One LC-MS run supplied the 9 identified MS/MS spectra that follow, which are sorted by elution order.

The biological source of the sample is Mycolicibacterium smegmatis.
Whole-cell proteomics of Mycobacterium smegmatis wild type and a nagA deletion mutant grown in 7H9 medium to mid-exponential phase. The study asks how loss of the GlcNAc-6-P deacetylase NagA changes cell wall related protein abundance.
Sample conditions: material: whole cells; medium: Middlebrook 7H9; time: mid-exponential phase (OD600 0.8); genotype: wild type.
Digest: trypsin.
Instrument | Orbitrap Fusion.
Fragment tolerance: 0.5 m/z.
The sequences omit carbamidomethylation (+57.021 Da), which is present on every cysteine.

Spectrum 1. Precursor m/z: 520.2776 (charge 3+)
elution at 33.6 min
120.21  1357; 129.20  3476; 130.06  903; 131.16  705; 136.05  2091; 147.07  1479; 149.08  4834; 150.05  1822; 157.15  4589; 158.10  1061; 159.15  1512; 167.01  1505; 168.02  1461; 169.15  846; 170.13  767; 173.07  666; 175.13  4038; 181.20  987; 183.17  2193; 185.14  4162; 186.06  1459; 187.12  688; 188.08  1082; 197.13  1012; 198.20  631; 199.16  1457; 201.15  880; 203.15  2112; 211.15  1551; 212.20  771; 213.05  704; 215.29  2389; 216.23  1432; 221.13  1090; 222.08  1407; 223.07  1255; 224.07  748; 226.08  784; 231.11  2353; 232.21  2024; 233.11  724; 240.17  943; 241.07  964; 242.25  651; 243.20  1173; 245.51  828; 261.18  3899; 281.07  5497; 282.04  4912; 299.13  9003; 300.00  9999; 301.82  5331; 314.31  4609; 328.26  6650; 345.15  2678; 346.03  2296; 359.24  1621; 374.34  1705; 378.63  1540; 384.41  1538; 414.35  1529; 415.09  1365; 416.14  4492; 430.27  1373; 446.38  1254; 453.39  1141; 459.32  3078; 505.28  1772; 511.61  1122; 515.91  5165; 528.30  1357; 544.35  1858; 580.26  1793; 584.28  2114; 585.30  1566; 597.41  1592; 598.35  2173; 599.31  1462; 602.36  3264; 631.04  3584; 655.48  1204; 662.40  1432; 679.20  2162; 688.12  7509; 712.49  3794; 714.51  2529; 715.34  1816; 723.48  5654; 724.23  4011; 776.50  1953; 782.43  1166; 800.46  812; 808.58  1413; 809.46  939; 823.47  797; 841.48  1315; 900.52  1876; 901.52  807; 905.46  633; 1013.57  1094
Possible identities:
1. IANTEITVDGDRVR, 0.99
Modifications: none
Intensity explained: 27%
Species: Mycolicibacterium smegmatis
Order not shown by the fragments: T7-D9, G10-D11, R12-V13
Assigned peaks: a2 or y1-H2O 157.15, y1 175.13, b2 185.14, b3 299.13, y5++ 301.82, y3 430.27, y8++ 459.32, y9++ 515.91, y4-NH3 528.30, y10++ 580.26, y5 602.36, y11++ 631.04, y12++ 688.12, y13++ 723.48

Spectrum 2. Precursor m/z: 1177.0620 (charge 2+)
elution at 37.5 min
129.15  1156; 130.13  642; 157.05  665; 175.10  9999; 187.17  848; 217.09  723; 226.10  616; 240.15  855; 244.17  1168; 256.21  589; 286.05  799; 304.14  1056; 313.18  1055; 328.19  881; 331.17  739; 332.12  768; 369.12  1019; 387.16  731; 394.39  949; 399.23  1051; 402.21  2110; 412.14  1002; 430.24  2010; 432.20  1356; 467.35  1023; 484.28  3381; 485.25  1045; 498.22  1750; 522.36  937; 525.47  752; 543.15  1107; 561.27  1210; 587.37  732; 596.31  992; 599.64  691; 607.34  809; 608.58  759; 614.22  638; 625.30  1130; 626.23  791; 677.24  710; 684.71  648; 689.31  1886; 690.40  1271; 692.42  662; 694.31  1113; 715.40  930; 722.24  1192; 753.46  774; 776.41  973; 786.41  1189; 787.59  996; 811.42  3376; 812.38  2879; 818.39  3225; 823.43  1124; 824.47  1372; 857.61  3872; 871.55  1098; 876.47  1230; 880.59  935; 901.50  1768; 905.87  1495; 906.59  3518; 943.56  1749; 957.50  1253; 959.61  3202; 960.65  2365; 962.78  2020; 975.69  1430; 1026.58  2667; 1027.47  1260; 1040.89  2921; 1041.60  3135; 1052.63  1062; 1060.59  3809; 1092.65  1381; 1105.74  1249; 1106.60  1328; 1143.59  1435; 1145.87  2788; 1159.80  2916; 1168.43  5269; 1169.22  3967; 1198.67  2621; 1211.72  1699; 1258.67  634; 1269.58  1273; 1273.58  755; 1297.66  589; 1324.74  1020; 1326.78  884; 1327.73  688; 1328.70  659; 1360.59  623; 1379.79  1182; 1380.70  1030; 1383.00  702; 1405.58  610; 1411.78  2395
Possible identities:
1. GSEGVIPAAEQVPGERYEHGDR, 0.90
Modifications: none
Intensity explained: 26%
Species: Mycolicibacterium smegmatis
Order not shown by the fragments: G1-G4, E10-R16, Y17-E18, H19-D21
Assigned peaks: y1-H2O 157.05, y1 175.10, b3-H2O 256.21, b4-H2O 313.18, b4 331.17, a5 402.21, b5-H2O 412.14, b5 430.24, y4 484.28, y4 isotope 485.25, b6-H2O 525.47, b6 543.15, y5-NH3 596.31, y6 776.41, y13++ 786.41, y15++ 857.61, y17++ 962.78, prec-H2O++ 1168.43, y11-NH3 1297.66

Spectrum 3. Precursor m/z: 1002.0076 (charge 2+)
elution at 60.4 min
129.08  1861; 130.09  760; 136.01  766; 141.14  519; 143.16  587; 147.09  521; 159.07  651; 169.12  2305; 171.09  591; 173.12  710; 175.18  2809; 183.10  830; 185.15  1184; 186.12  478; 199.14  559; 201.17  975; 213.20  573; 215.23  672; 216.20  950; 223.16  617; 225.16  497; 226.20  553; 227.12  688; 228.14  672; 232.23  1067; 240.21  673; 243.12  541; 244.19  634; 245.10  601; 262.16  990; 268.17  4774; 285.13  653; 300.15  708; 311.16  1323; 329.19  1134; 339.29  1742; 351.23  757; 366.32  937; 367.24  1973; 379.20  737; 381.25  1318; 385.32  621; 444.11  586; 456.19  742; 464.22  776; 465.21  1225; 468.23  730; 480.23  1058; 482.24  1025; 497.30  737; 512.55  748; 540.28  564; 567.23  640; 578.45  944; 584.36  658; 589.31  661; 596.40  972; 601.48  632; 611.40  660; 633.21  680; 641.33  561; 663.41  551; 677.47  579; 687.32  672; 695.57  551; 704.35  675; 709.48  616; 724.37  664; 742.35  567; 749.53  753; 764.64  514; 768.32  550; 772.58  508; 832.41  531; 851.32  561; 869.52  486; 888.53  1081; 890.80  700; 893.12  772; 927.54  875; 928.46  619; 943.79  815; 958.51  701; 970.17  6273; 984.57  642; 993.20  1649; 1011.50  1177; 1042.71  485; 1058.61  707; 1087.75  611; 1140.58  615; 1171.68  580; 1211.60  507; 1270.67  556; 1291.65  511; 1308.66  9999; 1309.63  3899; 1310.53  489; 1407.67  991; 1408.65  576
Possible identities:
1. LSQPAVVPAEGTEIEYSGR, 0.99
Modifications: none
Intensity explained: 38%
Species: Mycolicibacterium smegmatis
Order not shown by the fragments: L1-S2, P4-A5, G11-E13, Y16-S17
Assigned peaks: a2 173.12, y1 175.18, b2-H2O 183.10, b2 201.17, y2-NH3 215.23, y2 232.23, b3-H2O 311.16, b3 329.19, y4-H2O 464.22, y4-NH3 465.21, b5-NH3 480.23, y4 482.24, b5 497.30, b6-H2O 578.45, b6 596.40, y5 611.40, b7-H2O 677.47, y13++ 704.35, y6 724.37, prec-H2O++ 993.20, y9 1011.50, y10 1140.58, y11 1211.60, y12-NH3 1291.65, y12 1308.66, y12 isotope 1309.63, y13 1407.67, y13 isotope 1408.65

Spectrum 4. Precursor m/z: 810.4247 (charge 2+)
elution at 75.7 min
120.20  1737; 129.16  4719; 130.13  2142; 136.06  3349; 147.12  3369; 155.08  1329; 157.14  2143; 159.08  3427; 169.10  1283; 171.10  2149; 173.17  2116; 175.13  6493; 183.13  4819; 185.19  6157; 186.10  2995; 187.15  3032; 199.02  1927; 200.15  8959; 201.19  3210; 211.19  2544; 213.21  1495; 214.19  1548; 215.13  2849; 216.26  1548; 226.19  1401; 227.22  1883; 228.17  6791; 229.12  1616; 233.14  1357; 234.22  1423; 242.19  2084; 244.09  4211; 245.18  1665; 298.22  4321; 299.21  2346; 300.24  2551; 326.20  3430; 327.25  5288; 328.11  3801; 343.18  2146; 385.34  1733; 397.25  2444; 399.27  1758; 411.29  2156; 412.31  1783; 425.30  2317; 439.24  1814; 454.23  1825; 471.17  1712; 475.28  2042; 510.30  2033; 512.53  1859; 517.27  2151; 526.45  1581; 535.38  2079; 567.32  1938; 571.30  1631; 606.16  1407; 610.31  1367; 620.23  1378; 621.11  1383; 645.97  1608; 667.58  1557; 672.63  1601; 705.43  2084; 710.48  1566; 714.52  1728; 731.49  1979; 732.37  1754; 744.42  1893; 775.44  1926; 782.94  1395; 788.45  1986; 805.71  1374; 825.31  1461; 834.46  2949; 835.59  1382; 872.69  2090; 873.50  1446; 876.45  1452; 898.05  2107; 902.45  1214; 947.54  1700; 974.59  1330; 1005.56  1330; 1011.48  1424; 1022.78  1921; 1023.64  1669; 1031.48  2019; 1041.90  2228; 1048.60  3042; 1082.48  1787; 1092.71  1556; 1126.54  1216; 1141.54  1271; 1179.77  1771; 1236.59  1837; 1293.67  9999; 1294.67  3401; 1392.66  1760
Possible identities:
1. NLVGGMTLEQTLTSR, 0.99
Modifications: none
Intensity explained: 27%
Species: Mycolicibacterium smegmatis
Order not shown by the fragments: N1-L2, Q10-S14
Assigned peaks: y1-H2O 157.14, y1 175.13, a2 200.15, b2-NH3 211.19, b2 228.17, b3 327.25, y6 705.43, y7 834.46, y7 isotope 835.59, y8 947.54, y9 1048.60, b11-H2O 1126.54, y10 1179.77, y11 1236.59, y12 1293.67, y12 isotope 1294.67, y13 1392.66

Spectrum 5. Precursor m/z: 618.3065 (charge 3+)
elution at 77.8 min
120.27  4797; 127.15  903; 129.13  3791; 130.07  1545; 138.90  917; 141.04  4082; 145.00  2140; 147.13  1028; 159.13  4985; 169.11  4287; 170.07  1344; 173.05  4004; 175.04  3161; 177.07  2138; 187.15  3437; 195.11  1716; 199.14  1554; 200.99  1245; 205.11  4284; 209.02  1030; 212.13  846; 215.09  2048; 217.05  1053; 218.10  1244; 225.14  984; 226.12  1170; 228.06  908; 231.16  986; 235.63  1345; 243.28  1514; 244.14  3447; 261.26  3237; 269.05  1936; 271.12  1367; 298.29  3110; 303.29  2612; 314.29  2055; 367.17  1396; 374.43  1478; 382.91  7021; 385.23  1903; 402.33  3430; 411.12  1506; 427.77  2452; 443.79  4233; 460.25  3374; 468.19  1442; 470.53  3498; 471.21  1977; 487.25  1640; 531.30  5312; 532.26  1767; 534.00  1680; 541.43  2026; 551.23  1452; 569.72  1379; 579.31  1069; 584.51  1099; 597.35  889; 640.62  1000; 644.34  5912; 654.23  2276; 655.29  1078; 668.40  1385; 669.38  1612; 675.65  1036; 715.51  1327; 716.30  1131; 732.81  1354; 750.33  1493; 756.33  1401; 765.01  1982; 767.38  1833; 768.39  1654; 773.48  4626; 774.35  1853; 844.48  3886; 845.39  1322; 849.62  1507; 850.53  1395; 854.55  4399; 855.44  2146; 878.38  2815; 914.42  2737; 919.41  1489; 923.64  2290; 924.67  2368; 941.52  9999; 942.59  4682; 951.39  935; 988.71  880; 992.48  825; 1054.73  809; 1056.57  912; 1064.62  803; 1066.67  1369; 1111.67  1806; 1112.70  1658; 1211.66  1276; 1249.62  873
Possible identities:
1. DGETDGAAAAAHALDLINK, 0.99
Modifications: none
Intensity explained: 12%
Species: Mycolicibacterium smegmatis
Order not shown by the fragments: D1-G2, E3-D5, G6-A11, H12-A13, L14-D15
Assigned peaks: y1-H2O 129.13, a2 145.00, y1 147.13, b2 173.05, y4++ or y2-NH3 244.14, y2 261.26, y3 374.43, y4 487.25, b13++ 569.72, y14++ 668.40, y6 715.51, y8 923.64

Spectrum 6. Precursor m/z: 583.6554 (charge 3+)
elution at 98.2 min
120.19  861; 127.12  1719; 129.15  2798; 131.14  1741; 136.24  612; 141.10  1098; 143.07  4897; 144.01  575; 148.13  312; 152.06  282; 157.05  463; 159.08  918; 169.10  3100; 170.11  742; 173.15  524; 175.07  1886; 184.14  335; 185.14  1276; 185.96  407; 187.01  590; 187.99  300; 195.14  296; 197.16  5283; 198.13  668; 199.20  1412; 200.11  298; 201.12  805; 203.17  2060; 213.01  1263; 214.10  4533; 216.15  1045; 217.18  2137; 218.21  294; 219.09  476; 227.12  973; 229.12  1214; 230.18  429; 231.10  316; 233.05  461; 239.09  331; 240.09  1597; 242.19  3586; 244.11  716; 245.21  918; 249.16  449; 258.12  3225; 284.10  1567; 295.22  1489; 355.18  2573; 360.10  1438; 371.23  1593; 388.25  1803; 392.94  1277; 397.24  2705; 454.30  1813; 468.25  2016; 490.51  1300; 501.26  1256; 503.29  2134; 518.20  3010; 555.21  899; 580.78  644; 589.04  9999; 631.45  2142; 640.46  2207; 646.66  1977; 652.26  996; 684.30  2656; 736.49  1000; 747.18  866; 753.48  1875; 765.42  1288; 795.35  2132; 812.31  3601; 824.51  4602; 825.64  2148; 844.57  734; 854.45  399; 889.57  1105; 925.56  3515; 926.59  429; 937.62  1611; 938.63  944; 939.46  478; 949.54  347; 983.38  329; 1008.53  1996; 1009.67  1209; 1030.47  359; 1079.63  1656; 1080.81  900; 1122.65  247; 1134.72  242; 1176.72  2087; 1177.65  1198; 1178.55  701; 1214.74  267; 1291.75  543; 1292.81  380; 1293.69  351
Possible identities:
1. AAAMLDPAAIALHGLWK, 0.99
Modifications: none
Intensity explained: 44%
Order not shown by the fragments: M4-L5, G14-K17
Assigned peaks: y1-H2O 129.15, b2 143.07, immonium W 159.08, b3 214.10, b8++ 371.23, y11+++ 392.94, b10-H2O++ 454.30, y4 503.29, b6-H2O or b12++ 555.21, y11++ 589.04, y5 640.46, y12++ 646.66, b7-H2O or b14++ 652.26, y6 753.48, b9 812.31, y7 824.51, y7 isotope 825.64, b10 925.56, b10 isotope 926.59, y8 937.62, y8 isotope 938.63, y9 1008.53, y9 isotope 1009.67, y10 1079.63, y10 isotope 1080.81, y11 1176.72, y11 isotope 1177.65, y12 1291.75, y12 isotope 1292.81

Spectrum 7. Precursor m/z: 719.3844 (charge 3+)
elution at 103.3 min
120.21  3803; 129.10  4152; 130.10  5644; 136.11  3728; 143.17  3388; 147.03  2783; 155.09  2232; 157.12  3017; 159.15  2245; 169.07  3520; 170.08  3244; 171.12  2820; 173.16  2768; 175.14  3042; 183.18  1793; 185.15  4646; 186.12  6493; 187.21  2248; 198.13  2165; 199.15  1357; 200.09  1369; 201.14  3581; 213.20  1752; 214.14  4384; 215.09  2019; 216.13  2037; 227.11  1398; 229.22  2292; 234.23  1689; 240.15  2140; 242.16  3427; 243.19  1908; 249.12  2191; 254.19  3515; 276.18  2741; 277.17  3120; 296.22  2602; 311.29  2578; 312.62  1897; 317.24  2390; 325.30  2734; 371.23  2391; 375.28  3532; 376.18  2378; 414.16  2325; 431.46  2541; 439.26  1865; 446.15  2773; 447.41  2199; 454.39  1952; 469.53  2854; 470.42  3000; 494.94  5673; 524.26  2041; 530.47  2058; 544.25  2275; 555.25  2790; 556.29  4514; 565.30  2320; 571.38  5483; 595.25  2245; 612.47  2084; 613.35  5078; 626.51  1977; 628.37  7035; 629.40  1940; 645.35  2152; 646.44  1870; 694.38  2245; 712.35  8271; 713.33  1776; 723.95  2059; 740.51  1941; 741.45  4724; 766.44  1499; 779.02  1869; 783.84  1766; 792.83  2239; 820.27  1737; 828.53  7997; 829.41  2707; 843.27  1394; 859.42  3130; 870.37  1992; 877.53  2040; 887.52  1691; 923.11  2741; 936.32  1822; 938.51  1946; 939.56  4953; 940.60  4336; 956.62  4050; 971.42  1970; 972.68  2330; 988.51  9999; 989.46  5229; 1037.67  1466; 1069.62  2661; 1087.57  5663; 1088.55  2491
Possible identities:
1. EFHQAVFEVLQSLGPVVEK, 0.99
Modifications: none
Intensity explained: 40%
Species: Mycolicibacterium smegmatis
Order not shown by the fragments: E1-F2, Q4-A5, P15-V16
Assigned peaks: immonium F 120.21, y1-H2O 129.10, y1 147.03, a2 249.12, y2 276.18, b2 277.17, y7++ 371.23, y3 375.28, b3 414.16, b8++ 494.94, b4-H2O 524.26, b9++ 544.25, y5 571.38, b5 613.35, y6 628.37, y6 isotope 629.40, b6-H2O 694.38, b6 712.35, b6 isotope 713.33, y7 741.45, y8 828.53, y8 isotope 829.41, b7 859.42, y9 956.62, b8-NH3 971.42, b8 988.51, b8 isotope 989.46, y10 1069.62, b9 1087.57, b9 isotope 1088.55

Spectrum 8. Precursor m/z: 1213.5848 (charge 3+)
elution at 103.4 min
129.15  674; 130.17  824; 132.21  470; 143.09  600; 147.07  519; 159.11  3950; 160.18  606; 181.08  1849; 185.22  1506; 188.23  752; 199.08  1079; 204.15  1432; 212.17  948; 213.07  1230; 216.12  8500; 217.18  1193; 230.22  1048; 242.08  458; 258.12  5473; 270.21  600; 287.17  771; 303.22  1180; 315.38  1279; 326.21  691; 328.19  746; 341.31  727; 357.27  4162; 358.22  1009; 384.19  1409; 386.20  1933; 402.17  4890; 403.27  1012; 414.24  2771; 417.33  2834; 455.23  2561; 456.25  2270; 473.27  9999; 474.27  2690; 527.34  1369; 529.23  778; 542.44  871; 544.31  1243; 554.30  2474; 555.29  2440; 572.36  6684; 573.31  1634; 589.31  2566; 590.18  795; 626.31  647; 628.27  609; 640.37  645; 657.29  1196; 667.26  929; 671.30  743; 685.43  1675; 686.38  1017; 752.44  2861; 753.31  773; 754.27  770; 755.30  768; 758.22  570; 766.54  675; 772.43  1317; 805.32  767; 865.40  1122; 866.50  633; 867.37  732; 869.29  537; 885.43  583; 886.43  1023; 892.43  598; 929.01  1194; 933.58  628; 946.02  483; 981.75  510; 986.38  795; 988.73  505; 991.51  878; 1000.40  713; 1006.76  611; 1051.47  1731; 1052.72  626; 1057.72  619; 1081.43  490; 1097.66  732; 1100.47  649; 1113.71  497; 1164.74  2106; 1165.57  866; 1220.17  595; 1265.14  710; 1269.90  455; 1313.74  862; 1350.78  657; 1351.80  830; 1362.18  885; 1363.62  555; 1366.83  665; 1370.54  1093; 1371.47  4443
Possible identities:
1. SQWAVIVDPNSDTGAELPDGHVGEIWLYGDNVGK, 0.99
Modifications: none
Intensity explained: 52%
Order not shown by the fragments: S1-Q2, V7-D8, P9-N10, S11-T13, G14-L17, P18-V22, G23-I25, G29-D30
Assigned peaks: y1-H2O 129.15, y1-NH3 130.17, y1 147.07, immonium W 159.11, a2 188.23, b2-NH3 199.08, y2 204.15, b2 216.12, y3 303.22, b3-H2O 384.19, b3 402.17, b3 isotope 403.27, y4 417.33, b4-H2O 455.23, b4 473.27, b4 isotope 474.27, a5 544.31, b5-H2O 554.30, b5 572.36, b5 isotope 573.31, y6 589.31, y6 isotope 590.18, b6 685.43, y7 752.44, y7 isotope 753.31, b7-H2O 766.54, y8 865.40, y8 isotope 866.50, b17++ 892.43, y9 1051.47, y21++ 1113.71, y10 or b23-H2O++ 1164.74, y24++ 1265.14, y12 1350.78, y26++ 1370.54

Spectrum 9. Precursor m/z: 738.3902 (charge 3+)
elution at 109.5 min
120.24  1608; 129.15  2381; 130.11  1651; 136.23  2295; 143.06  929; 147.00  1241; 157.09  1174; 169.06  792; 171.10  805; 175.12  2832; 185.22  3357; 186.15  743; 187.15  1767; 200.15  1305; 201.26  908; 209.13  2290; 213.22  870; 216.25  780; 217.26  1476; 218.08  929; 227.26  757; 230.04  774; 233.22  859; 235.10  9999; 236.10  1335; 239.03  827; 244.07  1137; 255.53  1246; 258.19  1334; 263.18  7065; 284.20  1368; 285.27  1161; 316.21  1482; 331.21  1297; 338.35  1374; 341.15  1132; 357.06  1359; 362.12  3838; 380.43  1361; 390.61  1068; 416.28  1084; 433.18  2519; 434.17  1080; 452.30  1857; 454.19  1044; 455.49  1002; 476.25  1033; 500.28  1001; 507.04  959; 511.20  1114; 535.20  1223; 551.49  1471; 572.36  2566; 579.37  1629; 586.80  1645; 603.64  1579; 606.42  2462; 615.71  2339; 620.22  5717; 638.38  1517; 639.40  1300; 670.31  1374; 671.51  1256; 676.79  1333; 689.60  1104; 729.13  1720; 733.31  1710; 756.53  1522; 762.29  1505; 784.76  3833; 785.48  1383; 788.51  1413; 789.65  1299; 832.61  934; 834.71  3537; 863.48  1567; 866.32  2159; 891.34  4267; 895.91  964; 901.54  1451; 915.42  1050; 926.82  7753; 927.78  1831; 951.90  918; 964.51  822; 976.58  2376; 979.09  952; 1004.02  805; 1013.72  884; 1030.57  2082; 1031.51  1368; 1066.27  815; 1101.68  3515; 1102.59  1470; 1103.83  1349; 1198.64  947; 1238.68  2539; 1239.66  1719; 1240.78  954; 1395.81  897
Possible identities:
1. DFVALVSSGVHAETEVGVLQR, 0.99
Modifications: none
Intensity explained: 41%
Species: Mycolicibacterium smegmatis
Order not shown by the fragments: D1-F2, S7-V10, T14-V16, L19-Q20
Assigned peaks: y1-H2O 157.09, y1 175.12, a2 235.10, y4++ 258.19, b2 263.18, b3 362.12, y3 416.28, b4 433.18, y10++ 551.49, y5 572.36, y11++ 620.22, y15++ 784.76, y16++ 834.71, y17++ 891.34, y8 901.54, y18++ 926.82, y9 1030.57, y9 isotope 1031.51, y10 1101.68, y10 isotope 1102.59, y11 1238.68, y11 isotope 1239.66